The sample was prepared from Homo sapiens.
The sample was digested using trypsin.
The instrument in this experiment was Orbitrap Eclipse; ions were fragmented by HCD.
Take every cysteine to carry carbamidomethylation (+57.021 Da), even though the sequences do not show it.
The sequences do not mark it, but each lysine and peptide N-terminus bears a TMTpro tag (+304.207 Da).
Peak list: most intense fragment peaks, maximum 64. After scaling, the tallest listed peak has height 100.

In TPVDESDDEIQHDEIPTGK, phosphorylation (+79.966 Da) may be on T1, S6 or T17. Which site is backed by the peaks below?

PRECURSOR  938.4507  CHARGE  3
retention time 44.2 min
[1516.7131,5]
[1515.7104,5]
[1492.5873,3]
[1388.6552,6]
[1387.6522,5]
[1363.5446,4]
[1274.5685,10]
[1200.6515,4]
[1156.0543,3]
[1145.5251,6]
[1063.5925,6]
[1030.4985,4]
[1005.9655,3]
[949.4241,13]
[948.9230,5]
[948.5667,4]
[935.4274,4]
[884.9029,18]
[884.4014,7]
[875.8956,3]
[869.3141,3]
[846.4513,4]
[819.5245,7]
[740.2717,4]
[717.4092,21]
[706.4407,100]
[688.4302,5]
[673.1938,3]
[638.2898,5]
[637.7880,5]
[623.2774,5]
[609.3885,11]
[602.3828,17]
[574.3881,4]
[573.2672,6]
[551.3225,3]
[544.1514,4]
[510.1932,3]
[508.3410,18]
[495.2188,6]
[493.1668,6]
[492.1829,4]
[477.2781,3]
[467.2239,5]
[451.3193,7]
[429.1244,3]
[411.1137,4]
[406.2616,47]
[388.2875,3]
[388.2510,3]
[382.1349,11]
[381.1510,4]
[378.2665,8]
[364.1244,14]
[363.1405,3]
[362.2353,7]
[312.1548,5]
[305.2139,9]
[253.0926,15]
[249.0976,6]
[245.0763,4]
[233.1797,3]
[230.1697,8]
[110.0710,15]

For b1+ at 406.2616, b3+ at 602.3828 and b4+ at 717.4092, S6 gives a match and placement on T1 gives none. A fit to y3+ at 609.3885, y4+ at 706.4407 and y5+ at 819.5245 is obtained with S6 and not with T17. The residue carrying it is S6: TPVDES(+79.97)DDEIQHDEIPTGK.

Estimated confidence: 0.99
Assignments:
y1+ 451.3193
y2+ 508.3410
y3+ 609.3885
y4+ 706.4407
y5+ 819.5245
y6+ 948.5667
y7+ 1063.5925
y8+ 1200.6515
b1+ 406.2616
b3+ 602.3828
b4+ 717.4092
b5+ 846.4513
y4-H2O+ 688.4302
b7-H3PO4+ 1030.4985
b8-H3PO4+ 1145.5251
b9-H3PO4+ 1274.5685
b10-H3PO4+ 1387.6522
b11-H3PO4+ 1515.7104
b13-H3PO4++ 884.4014
b14-H3PO4++ 948.9230
a1+ 378.2665
a3+ 574.3881
int. DE 245.0763
int. HD 253.0926
int. PVD 312.1548
int. HDE-H2O 364.1244
int. QHD 381.1510
int. HDE 382.1349
int. HDEI 495.2188
int. QHDE 510.1932
Imm-H 110.0710
cleaved tag 305.2139
b10-H3PO4+ iso1 1388.6552
b11-H3PO4+ iso1 1516.7131